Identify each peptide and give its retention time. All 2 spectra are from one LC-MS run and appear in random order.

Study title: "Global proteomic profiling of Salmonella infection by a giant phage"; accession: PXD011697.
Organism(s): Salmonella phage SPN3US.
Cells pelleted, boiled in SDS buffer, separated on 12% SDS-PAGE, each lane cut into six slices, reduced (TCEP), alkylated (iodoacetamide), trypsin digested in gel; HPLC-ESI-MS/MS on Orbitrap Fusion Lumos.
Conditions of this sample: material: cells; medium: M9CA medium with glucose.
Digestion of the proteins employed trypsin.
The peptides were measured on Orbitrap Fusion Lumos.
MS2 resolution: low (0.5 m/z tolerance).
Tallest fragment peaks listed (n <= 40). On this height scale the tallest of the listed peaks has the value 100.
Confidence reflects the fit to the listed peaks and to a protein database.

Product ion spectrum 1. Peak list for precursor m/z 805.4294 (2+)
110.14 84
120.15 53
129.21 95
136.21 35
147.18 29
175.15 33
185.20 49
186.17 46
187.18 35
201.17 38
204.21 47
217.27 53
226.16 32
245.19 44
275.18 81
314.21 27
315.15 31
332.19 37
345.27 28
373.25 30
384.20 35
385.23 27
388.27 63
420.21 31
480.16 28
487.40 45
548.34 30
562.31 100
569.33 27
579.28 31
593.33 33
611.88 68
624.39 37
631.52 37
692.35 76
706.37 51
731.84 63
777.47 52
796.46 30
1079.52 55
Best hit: FPSAQGGPLMHVIAGK
Certainty: 0.99
Competing matches: n/a
Peaks accounted for: [(147.18, "y1"), (204.21, "y2"), (275.18, "y3"), (388.27, "y4"), (487.40, "y5"), (624.39, "y6"), (1079.52, "y11"), (731.84, "y15++"), (245.19, "b2"), (332.19, "b3"), (562.31, "b11++"), (611.88, "b12++"), (314.21, "b3-H2O"), (217.27, "a2"), (796.46, "parent-H2O++"), (110.14, "H immonium")]
Elution time: 73.1 minutes

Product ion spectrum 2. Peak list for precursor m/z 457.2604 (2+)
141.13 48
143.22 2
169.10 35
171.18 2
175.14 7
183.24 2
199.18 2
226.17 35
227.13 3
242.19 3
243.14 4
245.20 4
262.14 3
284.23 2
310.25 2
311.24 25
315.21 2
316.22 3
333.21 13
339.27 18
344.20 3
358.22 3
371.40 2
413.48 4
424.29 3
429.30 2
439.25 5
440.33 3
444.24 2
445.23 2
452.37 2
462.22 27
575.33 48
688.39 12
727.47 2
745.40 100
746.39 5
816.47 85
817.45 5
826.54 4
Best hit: PAGLIEASR
Certainty: 0.99
Competing matches: n/a
Peaks accounted for: [(175.14, "y1"), (262.14, "y2"), (333.21, "y3"), (462.22, "y4"), (575.33, "y5"), (688.39, "y6"), (745.40, "y7"), (816.47, "y8"), (169.10, "b2"), (226.17, "b3"), (339.27, "b4"), (452.37, "b5"), (245.20, "y2-NH3"), (315.21, "y3-H2O"), (316.22, "y3-NH3"), (444.24, "y4-H2O"), (445.23, "y4-NH3"), (727.47, "y7-H2O"), (141.13, "a2"), (311.24, "a4"), (424.29, "a5"), (746.39, "y7 isotope"), (817.45, "y8 isotope")]
Elution time: 104.2 minutes